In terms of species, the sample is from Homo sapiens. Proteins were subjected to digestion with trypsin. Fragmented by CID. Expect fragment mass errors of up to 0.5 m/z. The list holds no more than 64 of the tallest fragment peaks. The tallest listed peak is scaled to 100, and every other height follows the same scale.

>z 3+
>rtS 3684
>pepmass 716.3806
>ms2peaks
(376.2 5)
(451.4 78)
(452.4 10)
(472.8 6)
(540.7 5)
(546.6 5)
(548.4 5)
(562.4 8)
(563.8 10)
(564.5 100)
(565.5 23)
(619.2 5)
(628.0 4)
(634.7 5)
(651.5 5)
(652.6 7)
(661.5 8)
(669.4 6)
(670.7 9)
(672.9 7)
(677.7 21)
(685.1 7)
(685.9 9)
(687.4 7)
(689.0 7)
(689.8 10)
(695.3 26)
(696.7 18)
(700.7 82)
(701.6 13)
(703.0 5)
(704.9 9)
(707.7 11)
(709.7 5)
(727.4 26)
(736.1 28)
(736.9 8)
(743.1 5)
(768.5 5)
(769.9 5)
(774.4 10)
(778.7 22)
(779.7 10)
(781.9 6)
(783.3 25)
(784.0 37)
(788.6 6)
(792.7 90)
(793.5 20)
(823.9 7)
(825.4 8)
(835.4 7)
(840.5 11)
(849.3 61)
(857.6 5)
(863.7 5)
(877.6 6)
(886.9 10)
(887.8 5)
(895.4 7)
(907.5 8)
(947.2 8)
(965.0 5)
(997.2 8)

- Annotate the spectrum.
  451.4	y1 +K[TMTpro]
564.5	y2 +L
677.7	y3 +L
778.7	y4 +T
788.6	y12^2
886.9	y14^2 +PV
376.2	b3 +MPF
628.0	b12^2
736.1	b14^2 +DT
792.7	b15^2 +L
849.3	b16^2 +L
669.4	b6-NH3
452.4	y1 iso1
565.5	y2 iso1
779.7	y4 iso1

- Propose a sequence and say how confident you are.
  MPFPVNHGASSEDTLLK[TMTpro]
Confidence: secure, 99%
Other possibilities: n/a